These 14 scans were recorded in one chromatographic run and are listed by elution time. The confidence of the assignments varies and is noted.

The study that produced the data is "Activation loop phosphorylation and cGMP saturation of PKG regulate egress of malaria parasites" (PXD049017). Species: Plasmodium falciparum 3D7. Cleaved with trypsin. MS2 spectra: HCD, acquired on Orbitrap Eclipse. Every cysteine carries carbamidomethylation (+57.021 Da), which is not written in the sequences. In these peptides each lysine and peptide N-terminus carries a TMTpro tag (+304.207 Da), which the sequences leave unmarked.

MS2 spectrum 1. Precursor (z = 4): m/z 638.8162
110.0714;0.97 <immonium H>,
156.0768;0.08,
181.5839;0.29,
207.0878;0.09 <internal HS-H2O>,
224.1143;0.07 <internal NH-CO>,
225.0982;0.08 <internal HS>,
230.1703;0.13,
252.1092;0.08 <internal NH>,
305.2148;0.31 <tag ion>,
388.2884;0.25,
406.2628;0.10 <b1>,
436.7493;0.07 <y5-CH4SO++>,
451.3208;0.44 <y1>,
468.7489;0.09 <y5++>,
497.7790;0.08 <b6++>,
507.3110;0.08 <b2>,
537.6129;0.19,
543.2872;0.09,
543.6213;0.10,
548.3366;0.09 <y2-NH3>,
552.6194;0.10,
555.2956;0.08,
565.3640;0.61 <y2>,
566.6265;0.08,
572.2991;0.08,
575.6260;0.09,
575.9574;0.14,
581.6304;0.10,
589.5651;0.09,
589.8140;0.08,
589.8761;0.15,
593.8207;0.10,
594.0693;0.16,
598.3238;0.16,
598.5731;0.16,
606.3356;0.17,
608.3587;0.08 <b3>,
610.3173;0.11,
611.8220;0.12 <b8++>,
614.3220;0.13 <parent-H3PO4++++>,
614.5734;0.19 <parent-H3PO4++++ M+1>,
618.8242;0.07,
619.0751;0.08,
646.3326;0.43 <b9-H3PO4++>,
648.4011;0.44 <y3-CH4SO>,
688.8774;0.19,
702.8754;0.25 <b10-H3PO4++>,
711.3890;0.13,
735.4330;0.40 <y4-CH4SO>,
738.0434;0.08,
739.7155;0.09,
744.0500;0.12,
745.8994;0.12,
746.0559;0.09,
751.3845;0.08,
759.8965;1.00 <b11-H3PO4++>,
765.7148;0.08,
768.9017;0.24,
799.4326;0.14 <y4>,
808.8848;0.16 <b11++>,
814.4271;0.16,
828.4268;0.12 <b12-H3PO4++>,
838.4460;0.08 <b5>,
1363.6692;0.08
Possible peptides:
#1 TTTTERNNS[+79.9663]INHSM[+15.9949]NK | secure, 99%

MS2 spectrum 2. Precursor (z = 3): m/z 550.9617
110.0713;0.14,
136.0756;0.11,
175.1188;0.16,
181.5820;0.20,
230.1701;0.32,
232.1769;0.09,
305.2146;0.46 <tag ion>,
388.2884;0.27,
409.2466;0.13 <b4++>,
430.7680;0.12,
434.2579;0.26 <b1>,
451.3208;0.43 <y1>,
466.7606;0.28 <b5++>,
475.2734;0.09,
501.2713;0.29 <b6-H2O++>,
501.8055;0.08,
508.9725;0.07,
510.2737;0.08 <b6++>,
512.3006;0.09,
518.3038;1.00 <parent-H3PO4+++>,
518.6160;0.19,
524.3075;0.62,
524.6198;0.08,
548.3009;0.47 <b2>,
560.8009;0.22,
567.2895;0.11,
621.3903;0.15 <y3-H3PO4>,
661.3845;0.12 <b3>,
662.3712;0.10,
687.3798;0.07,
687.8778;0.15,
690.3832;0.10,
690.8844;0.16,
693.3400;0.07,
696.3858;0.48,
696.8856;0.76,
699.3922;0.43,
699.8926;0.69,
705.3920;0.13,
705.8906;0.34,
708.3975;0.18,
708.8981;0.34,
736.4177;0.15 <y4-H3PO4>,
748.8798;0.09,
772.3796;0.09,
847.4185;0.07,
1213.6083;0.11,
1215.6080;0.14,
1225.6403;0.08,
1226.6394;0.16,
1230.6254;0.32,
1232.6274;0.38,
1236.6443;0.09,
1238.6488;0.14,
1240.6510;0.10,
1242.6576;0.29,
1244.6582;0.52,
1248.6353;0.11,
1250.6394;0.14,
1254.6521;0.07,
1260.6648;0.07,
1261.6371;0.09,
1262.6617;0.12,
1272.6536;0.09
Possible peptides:
#1 ENLRDST[+79.9663]K | uncertain, 55%
#2 ENLRDS[+79.9663]TK | uncertain, 45%
Localization is not certain.

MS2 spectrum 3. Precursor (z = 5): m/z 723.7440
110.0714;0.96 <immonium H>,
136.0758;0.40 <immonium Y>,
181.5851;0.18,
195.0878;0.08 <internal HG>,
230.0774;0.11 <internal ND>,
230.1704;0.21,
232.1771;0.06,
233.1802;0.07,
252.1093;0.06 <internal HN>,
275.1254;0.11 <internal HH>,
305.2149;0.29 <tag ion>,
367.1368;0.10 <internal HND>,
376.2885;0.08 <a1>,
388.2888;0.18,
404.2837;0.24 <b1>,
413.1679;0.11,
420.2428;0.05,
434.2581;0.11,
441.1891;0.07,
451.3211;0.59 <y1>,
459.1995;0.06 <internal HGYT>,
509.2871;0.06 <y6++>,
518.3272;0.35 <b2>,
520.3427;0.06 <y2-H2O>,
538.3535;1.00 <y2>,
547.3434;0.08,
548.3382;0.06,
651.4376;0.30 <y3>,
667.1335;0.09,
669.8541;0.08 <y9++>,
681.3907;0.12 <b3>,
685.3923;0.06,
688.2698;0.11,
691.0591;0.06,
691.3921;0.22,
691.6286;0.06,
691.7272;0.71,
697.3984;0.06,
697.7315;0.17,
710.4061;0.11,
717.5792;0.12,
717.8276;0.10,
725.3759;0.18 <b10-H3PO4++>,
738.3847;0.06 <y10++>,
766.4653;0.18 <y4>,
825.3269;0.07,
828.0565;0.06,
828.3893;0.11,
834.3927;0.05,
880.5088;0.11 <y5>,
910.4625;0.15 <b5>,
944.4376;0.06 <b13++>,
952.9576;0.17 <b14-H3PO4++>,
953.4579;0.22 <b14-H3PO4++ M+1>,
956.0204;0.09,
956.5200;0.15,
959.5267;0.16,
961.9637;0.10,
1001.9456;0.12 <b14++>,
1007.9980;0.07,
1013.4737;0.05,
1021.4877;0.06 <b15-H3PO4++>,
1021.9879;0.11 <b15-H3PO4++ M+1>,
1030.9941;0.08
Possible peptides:
#1 VNYNDSINRS[+79.9663]PNEDHHGYTHNDLSK | favoured, 80%
#2 VNYNDS[+79.9663]INRSPNEDHHGYTHNDLSK | outside chance, 15%
Localization is not certain.

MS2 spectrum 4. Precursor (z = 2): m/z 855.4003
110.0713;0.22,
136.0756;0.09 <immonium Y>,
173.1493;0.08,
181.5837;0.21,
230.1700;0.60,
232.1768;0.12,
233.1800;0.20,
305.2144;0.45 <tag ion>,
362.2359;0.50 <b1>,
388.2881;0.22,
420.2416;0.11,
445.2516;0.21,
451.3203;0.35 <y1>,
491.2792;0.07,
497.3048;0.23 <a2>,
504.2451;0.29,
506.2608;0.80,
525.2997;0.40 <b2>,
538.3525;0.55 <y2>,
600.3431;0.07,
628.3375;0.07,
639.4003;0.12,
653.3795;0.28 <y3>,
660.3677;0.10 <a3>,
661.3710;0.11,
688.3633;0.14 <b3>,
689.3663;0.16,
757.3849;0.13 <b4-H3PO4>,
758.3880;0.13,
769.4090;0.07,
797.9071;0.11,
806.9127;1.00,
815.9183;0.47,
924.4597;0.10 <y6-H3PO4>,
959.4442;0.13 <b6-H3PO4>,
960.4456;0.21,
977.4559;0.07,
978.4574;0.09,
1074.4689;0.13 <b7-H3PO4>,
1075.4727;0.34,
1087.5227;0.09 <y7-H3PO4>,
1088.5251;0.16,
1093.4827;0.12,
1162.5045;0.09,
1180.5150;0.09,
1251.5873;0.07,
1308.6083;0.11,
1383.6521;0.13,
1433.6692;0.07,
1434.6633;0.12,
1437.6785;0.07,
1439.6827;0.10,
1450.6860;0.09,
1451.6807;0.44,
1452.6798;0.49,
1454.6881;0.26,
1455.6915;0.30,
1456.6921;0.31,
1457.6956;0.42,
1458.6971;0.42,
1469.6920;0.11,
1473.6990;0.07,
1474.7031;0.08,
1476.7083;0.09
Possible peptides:
#1 GYYS[+79.9663]SDDSK | favoured, 70%
#2 GYYSS[+79.9663]DDSK | outside chance, 25%
Localization is not certain.

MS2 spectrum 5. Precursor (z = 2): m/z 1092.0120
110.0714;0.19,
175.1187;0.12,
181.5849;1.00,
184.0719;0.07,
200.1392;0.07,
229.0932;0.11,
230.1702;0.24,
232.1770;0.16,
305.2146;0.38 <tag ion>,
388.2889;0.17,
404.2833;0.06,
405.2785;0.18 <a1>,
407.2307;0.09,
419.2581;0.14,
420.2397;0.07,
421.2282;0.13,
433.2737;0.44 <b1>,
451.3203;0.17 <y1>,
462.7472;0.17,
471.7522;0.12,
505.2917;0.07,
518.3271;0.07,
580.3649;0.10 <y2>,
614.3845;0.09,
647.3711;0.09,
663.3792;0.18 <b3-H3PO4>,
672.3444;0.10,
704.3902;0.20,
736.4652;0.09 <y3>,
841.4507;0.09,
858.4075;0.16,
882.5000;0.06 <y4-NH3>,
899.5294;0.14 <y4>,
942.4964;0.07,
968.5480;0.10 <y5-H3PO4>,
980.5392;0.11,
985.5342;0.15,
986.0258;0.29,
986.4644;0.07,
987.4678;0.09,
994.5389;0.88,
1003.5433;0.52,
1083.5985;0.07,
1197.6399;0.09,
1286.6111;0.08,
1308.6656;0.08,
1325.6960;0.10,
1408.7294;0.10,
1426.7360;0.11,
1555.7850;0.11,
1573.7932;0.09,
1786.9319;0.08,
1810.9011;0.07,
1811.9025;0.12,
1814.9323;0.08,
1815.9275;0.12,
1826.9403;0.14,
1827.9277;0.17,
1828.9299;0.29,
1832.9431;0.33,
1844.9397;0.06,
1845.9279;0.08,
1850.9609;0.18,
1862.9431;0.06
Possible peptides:
#1 QFT[+79.9663]QNNS[+79.9663]YREK | probable, 90%

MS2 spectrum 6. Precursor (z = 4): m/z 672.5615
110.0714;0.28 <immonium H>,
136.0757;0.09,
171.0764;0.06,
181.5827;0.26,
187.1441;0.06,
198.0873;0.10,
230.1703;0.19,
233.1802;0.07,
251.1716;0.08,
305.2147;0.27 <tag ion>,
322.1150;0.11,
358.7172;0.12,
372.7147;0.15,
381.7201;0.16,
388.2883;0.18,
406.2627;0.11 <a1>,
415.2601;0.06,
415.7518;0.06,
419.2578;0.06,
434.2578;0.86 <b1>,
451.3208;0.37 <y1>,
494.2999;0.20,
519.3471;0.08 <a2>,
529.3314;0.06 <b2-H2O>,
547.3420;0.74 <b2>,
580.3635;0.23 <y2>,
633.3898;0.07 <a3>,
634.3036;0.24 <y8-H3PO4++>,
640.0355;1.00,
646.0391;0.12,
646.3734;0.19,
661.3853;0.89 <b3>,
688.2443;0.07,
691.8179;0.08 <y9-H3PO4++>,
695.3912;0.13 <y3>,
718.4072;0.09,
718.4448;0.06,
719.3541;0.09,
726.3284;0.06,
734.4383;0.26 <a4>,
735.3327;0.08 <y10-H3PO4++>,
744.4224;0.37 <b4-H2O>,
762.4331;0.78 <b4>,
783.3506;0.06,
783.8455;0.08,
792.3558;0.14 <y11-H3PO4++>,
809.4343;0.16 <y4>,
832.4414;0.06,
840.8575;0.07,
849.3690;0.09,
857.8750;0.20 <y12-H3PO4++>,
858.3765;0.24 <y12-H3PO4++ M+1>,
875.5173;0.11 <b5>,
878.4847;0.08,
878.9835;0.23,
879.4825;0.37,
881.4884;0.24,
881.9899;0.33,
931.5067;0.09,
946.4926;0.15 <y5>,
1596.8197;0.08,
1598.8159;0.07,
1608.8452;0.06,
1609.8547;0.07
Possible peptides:
#1 EINTIMNSDHS[+79.9663]DHNDEK | secure, 98%

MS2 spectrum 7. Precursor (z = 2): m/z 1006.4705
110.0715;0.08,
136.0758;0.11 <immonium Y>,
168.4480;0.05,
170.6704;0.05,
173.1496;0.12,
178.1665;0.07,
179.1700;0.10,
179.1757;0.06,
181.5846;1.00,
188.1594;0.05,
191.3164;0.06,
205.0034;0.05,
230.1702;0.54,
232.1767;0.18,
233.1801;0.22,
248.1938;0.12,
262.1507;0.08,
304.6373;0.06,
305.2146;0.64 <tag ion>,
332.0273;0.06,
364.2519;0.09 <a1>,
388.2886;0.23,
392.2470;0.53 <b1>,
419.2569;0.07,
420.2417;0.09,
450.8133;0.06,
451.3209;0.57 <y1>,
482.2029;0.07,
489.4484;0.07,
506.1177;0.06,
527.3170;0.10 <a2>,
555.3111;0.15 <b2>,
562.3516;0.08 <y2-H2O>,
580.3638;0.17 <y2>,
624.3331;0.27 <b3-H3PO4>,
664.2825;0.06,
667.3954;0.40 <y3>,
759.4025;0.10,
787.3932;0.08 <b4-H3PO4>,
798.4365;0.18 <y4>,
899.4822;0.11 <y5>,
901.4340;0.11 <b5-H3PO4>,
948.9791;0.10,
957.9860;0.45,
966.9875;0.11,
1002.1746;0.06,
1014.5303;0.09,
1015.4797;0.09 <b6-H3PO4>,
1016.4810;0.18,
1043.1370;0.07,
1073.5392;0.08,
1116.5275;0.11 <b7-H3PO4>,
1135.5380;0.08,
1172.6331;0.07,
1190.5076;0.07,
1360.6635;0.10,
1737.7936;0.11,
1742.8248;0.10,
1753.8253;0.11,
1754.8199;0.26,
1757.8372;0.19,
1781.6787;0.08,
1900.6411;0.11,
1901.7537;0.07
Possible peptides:
#1 SYS[+79.9663]YNNTMSEK | secure, 99%

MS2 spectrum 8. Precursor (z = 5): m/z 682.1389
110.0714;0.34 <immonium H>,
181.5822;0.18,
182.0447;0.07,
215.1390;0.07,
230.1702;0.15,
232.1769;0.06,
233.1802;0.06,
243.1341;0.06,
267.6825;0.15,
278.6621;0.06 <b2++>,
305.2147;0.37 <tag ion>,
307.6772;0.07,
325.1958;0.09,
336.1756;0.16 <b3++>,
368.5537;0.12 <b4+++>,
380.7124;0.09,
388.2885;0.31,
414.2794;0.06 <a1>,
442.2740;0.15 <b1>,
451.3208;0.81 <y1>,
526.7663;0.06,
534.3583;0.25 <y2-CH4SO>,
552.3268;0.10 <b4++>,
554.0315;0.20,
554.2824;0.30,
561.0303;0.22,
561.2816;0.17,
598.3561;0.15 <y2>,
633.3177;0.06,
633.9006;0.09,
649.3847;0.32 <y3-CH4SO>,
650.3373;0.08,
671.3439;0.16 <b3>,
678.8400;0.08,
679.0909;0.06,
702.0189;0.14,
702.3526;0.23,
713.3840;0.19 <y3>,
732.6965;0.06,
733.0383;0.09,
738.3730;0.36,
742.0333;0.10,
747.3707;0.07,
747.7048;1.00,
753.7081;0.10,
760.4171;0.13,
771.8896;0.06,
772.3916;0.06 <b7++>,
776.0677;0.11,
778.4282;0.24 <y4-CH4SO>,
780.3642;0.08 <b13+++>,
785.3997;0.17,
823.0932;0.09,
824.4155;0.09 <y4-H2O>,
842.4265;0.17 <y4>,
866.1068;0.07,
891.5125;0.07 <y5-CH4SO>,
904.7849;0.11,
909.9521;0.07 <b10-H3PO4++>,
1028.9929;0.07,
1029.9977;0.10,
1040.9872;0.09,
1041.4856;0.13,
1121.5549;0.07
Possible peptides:
#1 HNDKLS[+79.9663]CEEDREHILEDM[+15.9949]K | secure, 99%

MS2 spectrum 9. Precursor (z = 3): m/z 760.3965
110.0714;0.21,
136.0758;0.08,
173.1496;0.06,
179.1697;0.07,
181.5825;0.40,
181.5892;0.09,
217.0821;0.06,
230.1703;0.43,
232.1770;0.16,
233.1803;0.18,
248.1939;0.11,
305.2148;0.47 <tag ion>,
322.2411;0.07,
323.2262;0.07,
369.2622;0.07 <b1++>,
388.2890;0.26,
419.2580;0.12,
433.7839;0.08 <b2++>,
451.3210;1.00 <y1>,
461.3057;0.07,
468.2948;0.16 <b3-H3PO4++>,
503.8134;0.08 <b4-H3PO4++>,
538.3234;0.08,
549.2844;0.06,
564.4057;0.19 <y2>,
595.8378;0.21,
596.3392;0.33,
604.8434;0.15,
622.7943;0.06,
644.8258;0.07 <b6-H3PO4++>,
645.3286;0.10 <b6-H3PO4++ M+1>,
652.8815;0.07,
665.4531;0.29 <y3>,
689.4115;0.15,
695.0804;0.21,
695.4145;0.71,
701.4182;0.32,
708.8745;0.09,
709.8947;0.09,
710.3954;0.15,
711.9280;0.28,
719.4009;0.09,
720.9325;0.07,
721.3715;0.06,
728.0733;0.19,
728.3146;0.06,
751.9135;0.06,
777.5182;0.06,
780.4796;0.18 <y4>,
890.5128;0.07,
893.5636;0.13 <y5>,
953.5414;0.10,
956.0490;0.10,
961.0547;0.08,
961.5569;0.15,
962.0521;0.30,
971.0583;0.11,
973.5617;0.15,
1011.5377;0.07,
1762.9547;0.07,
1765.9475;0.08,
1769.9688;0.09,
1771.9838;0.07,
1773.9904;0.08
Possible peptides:
#1 KES[+79.9663]AS[+79.9663]DIDTIK | secure, 99%

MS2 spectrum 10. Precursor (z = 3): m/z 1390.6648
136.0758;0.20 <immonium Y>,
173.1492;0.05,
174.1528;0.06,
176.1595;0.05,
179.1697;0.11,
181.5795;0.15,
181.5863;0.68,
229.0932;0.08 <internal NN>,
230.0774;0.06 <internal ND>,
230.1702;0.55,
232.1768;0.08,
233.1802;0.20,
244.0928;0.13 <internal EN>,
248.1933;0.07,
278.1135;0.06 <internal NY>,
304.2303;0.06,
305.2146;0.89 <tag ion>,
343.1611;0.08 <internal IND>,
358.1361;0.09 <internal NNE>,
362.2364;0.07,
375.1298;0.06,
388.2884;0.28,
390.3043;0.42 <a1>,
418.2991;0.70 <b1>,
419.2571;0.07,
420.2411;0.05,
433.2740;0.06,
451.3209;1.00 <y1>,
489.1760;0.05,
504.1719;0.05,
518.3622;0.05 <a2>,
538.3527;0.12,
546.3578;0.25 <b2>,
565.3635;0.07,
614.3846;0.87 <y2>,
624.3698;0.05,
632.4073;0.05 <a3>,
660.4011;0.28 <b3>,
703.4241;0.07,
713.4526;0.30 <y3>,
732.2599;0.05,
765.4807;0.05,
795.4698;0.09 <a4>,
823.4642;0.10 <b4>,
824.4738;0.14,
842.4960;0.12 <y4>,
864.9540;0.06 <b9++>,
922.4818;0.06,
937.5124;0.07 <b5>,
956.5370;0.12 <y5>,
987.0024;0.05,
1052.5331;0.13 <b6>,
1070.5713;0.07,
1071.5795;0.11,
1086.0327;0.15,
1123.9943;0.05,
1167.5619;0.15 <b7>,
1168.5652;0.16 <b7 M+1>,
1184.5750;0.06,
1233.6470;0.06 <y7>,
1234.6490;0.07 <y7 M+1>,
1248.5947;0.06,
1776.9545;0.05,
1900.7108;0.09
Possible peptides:
#1 IQNYNDDKENEDT[+79.9663]INDVNNYNNEVYK | probable, 95%

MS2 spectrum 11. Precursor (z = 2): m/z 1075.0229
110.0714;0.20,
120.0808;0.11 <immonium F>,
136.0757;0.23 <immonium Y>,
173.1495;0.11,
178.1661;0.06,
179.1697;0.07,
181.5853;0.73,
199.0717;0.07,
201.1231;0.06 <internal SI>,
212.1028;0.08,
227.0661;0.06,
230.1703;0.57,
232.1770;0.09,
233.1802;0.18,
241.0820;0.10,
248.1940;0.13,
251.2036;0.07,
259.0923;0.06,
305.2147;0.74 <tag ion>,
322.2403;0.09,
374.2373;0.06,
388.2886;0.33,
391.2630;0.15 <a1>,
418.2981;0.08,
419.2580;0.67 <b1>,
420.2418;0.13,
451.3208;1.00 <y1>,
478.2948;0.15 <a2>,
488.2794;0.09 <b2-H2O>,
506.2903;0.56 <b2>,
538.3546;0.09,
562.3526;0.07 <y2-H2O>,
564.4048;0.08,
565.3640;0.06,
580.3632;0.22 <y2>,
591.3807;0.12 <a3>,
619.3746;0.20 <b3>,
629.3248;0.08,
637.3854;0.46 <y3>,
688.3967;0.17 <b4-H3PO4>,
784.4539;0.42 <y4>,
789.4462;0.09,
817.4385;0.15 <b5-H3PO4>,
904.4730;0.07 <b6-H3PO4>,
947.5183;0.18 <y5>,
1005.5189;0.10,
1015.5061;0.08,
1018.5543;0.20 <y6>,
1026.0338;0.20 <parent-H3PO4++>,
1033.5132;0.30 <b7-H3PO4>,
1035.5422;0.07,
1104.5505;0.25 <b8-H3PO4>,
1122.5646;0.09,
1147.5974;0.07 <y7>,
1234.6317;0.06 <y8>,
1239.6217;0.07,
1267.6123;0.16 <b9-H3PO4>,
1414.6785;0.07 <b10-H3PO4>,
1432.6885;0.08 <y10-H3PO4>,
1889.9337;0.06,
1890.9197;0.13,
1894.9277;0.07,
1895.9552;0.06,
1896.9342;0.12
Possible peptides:
#1 NSIS[+79.9663]ESEAYFGEK | secure, 98%

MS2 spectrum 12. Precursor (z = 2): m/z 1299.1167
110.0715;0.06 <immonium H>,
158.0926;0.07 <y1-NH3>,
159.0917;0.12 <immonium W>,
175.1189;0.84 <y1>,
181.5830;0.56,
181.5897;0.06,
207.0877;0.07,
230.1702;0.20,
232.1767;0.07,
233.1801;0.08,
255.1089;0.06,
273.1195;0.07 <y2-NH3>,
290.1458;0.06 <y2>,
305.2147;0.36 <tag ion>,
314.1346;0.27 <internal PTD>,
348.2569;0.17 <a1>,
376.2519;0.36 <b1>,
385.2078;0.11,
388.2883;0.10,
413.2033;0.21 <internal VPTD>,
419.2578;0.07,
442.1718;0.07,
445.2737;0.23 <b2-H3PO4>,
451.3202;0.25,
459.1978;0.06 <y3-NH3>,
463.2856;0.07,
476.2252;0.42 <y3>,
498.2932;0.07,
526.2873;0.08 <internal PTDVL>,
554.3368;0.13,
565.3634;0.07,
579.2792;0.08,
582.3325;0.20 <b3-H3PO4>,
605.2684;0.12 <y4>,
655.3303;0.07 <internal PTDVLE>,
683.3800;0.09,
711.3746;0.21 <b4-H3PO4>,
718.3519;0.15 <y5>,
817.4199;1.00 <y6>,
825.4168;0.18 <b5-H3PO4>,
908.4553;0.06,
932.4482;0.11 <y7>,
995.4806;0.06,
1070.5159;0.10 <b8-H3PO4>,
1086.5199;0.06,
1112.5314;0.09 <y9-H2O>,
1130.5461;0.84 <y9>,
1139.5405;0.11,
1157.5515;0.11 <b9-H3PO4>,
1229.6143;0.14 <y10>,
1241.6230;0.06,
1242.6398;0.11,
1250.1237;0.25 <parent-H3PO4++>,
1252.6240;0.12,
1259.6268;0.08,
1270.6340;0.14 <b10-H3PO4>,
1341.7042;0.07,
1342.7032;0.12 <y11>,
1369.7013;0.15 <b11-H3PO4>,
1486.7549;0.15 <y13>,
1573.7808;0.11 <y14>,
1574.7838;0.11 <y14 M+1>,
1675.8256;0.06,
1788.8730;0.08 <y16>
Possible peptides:
#1 AS[+79.9663]HENTSGSLVPTDVLEWDR | secure, 99%

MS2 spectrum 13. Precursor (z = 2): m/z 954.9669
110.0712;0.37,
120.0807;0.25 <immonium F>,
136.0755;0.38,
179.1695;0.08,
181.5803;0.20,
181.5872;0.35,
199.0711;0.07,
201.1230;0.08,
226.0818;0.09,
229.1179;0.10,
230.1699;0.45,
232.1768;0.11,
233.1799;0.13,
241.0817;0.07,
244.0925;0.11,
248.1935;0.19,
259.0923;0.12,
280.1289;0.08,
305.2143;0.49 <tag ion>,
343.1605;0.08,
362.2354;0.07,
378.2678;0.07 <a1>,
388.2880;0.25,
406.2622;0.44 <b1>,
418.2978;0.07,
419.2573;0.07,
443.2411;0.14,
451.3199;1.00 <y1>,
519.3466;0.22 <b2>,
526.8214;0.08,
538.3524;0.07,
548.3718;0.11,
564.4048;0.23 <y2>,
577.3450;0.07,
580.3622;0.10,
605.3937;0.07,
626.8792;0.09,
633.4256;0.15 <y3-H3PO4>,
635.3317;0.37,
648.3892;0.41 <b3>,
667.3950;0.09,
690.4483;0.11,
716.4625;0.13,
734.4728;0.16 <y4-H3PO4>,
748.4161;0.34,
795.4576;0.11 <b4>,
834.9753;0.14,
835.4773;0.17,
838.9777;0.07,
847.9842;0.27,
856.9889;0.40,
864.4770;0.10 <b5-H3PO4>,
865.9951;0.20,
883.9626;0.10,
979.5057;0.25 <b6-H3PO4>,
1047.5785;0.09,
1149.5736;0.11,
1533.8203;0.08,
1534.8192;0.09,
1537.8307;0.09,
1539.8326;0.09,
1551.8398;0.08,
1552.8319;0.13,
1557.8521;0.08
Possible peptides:
#1 TLEFS[+79.9663]DTS[+79.9663]LK | probable, 95%

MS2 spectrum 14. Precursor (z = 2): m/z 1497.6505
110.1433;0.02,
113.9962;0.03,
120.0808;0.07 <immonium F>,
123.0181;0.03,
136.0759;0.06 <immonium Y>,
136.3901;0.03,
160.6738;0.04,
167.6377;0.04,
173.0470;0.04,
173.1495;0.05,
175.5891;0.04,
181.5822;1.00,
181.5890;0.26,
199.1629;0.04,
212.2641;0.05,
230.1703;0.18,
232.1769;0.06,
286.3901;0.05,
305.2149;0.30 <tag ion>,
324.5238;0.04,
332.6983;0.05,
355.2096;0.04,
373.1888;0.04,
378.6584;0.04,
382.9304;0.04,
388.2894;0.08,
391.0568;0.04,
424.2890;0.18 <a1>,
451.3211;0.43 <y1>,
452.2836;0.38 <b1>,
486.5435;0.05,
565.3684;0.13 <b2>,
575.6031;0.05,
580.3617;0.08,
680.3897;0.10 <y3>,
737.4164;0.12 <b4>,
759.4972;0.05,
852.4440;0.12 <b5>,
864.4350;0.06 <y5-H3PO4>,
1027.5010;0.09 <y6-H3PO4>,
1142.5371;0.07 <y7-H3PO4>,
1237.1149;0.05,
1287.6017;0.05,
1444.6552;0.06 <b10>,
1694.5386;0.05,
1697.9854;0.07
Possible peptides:
#1 FLGDDNSEFDFYDYS[+79.9663]DNDK | secure, 99%